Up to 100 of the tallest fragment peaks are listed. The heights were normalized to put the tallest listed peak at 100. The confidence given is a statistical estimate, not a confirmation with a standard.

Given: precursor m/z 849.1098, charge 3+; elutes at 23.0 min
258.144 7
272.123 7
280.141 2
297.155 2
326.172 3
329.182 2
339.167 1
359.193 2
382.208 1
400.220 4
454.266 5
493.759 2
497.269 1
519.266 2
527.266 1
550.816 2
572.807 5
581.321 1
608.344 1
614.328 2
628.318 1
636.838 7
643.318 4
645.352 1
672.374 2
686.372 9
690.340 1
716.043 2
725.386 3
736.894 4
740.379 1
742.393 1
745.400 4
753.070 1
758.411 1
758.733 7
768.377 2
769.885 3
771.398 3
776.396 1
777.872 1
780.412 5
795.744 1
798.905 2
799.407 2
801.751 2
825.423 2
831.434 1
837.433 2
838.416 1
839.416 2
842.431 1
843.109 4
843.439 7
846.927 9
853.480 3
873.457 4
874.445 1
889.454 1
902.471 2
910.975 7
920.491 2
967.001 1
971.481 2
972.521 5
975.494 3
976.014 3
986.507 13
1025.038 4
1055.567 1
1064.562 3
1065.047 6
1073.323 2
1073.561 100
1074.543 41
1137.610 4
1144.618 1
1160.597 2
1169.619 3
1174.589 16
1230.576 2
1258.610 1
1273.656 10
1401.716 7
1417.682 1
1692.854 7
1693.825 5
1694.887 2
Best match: AAEKPVEKPGHQVTSPFVGTFYR (firm)
Mods: none | Error: -1.9 ppm | Cleavages seen: 16 of 22 | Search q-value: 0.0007 | Neutral mass: 2544.308 Da
Fragment annotation:
258.144 int EK
272.123 b3
326.172 int PVE
329.182 int AEK
382.208 b4-H2O
400.220 b4
454.266 int EKPV
493.759 y8^2
497.269 b5
519.266 int PGHQV
572.807 b11^2
628.318 b12-NH3^2
636.838 b12^2
643.318 y5
686.372 b13^2
725.386 b7
736.894 b14^2
742.393 y6
758.733 y20^3
769.885 y13^2
771.398 b15-H2O^2
780.412 b15^2
801.751 y21^3
838.416 y15-NH3^2
843.109 prec-H2O^3
843.439 prec-NH3^3
846.927 y15^2
853.480 b8
889.454 y7
902.471 b17^2
910.975 y16^2
975.494 y17^2
986.507 y8
1025.038 y18^2
1064.562 y19-H2O^2
1065.047 y19-NH3^2
1137.610 y20^2
1144.618 b11
1174.589 y10
1273.656 y11
1401.716 y12
1692.854 y15

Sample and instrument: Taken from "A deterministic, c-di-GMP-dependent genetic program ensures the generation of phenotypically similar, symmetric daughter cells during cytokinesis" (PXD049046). Sample species: Myxococcus xanthus. Conditions of this sample: material: cells; treatment: biotin 100 µM and cephalexin 35 µg/ml; time: 4 h; medium: 1% CTT liquid medium; extract: streptavidin enrichment of biotinylated proteins, on-bead tryptic digest. Proteins were subjected to digestion with trypsin. Fragmentation was carried out by HCD, with Orbitrap Exploris 480 as the instrument.